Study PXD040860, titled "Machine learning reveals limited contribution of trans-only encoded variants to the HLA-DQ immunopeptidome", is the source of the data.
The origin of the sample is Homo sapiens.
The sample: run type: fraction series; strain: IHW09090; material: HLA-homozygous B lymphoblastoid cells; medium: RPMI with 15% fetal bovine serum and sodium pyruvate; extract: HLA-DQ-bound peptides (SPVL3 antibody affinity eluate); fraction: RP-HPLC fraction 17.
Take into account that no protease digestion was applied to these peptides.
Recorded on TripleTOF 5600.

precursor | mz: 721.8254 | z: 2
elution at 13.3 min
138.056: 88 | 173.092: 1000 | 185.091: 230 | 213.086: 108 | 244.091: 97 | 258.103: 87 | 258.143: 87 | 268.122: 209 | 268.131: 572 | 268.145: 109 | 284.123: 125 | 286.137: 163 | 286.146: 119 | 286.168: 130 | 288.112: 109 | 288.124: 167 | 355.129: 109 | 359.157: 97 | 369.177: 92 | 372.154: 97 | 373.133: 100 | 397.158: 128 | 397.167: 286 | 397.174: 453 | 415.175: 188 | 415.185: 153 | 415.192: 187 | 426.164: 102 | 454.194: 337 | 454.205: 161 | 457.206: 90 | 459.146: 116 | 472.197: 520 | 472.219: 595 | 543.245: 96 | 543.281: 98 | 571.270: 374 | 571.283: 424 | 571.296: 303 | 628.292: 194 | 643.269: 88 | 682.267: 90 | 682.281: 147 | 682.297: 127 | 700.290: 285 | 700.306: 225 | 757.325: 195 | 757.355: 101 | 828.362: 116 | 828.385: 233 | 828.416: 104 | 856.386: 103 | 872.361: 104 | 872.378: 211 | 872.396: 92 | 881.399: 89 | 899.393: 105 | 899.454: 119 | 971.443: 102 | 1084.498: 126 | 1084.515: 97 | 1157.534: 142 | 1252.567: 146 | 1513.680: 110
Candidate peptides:
#1 (ac)-AATEGVGEAAQGGEPG (confidence 0.99)
Mods: acetylation on the N-terminus
Monoisotopic mass: 1441.6321 Da
Bonds covered: 11 of 15
From protein: Protein farnesyltransferase/geranylgeranyltransferase type-1 subunit alpha (FNTA, P49354)
Taxon: Homo sapiens
Residues the ladder does not order: A1-A2, Q11-G12, G13-E14, P15-G16
Peak labels: 173.09 y_2, 185.09 b_2, 244.09 GGE internal, 258.14 a_3, 268.13 b_3-H2O, 284.12 y_3-H2O, 286.14 b_3, 359.16 y_4, 397.17 b_4-H2O, 415.19 b_4, 454.19 b_5-H2O, 472.20 b_5, 571.27 b_6, 628.29 b_7, 757.33 b_8, 828.36 b_9, 872.38 y_10, 881.40 b_10-H2O, 899.39 b_10, 971.44 y_11, 1084.50 b_12, 1252.57 b_14-H2O